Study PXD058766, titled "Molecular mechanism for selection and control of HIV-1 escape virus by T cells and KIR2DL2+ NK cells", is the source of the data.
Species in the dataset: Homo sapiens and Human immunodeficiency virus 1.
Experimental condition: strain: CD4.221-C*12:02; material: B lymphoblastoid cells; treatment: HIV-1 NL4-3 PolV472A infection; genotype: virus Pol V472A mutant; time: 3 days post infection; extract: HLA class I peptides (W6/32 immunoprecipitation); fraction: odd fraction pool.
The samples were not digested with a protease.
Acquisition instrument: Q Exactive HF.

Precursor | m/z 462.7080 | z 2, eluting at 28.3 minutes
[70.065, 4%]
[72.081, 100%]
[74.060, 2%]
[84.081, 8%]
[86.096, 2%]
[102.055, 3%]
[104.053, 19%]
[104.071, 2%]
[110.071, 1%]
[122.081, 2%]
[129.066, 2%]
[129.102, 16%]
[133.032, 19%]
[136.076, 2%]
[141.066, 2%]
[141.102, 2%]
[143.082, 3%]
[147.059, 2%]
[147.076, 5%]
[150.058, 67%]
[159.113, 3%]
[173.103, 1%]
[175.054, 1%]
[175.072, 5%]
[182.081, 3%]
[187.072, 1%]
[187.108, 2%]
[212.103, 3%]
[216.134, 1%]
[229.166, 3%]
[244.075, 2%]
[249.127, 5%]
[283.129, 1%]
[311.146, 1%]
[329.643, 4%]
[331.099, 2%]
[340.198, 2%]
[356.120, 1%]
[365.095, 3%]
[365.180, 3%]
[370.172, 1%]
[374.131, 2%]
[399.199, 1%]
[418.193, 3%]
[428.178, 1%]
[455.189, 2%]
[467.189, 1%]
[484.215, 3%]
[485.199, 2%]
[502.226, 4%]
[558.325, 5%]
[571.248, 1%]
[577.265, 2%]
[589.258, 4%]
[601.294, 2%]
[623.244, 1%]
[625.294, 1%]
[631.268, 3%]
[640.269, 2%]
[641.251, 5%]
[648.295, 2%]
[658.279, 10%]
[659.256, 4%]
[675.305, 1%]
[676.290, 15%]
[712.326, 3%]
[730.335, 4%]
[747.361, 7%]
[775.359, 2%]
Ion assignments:
mz,ion
150.058,y1 +M
249.127,y2 +V
175.072,b2 +SS
418.193,b4 +KD
589.258,b6 +GN
676.290,b7 +S
775.359,b8 +V
571.248,b6-H2O
658.279,b7-H2O
329.643,b7-H2O++
147.076,a2
648.295,a7
747.361,a8
159.113,int. SV-CO
187.108,int. SV
216.134,int. SK
374.131,int. DGNS
72.081,imm(V)
84.081,imm(K-NH3)
104.053,imm(M)
Candidate sequences:
#1 SSKDGNSVM, probability 0.98
Mods: none
Elemental formula: C35H61N11O16S
Monoisotopic mass: 923.4018 Da
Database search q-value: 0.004
Protein: Alpha-protein kinase 2 (ALPK2, Q86TB3)
Protein's organism: Homo sapiens
Neutral mass: 923.401 Da